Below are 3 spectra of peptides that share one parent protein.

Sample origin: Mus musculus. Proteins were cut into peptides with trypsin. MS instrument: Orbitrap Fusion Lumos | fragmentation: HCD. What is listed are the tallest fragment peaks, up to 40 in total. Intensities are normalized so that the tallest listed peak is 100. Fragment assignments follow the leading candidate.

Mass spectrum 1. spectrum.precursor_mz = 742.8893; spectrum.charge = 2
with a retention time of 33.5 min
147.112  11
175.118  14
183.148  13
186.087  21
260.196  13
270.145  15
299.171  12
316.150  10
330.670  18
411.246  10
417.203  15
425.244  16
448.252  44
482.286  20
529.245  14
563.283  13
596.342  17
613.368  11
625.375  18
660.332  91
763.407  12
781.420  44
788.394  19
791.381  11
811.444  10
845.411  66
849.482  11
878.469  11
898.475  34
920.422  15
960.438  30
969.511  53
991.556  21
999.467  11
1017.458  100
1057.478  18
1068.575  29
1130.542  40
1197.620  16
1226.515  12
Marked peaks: 175.12 -> y1 +R; 625.38 -> y5; 811.44 -> y7 +AD; 898.48 -> y8 +S; 969.51 -> y9 +A; 1068.58 -> y10 +V; 1197.62 -> y11 +E; 417.20 -> b4; 270.15 -> b3-18
Candidate: SSLEVASADIHSLR (near certain)

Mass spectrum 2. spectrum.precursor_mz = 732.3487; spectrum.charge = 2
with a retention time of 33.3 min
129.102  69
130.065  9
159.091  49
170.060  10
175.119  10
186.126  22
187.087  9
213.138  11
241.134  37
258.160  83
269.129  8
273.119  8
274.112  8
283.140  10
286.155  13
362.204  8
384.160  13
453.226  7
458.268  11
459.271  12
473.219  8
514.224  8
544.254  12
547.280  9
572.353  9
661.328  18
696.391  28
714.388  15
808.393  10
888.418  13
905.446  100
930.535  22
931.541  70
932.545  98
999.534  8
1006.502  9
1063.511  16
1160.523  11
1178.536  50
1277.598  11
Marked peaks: 362.20 -> y3 +QSK; 547.28 -> y5 +NA; 661.33 -> y6 +N; 808.39 -> y7 +F; 905.45 -> y8 +P; 453.23 -> y8^2; 1006.50 -> y9 +T; 1063.51 -> y10 +G; 1178.54 -> y11 +D; 1277.60 -> y12 +V; 286.16 -> b2 +WV; 129.10 -> y1-18; 888.42 -> y8-17; 1160.52 -> y11-18; 258.16 -> a2; 544.25 -> int(PFNNA); 159.09 -> imm W
Candidate: WVDGTPFNNAQSK (near certain)

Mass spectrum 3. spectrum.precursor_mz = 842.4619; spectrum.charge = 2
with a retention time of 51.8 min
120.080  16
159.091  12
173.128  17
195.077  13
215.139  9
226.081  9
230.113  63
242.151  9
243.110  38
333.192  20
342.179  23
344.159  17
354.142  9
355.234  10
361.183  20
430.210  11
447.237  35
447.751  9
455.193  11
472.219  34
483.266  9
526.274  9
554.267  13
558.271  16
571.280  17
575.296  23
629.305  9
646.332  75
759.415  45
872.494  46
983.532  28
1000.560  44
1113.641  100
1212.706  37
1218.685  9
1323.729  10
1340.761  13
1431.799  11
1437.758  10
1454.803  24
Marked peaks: 333.19 -> y2 +WK; 447.24 -> y3 +N; 575.30 -> y4 +Q; 646.33 -> y5 +A; 759.42 -> y6 +I; 872.49 -> y7 +L; 1000.56 -> y8 +Q; 1113.64 -> y9 +L; 1212.71 -> y10 +V; 1340.76 -> y11 +Q; 1454.80 -> y12 +N; 230.11 -> b2 +TQ; 344.16 -> b3 +N; 472.22 -> b4 +Q; 571.28 -> b5 +V; 430.21 -> y3-17; 558.27 -> y4-17; 629.31 -> y5-17; 983.53 -> y8-17; 1323.73 -> y11-17; 1437.76 -> y12-17; 455.19 -> b4-17; 554.27 -> b5-17; 242.15 -> int(LQ); 243.11 -> int(QN); 342.18 -> int(NQV); 355.23 -> int(LQL); 159.09 -> imm W
Candidate: TQNQVLQLIAQNWK (near certain)

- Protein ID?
  C-type lectin domain family 4 member F (Clec4f, P70194).

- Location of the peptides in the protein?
  SSLEVASADIHSLR (173-186), TQNQVLQLIAQNWK (404-417), WVDGTPFNNAQSK (483-495).

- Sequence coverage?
  Sequence coverage: 41/548 residues, 7%.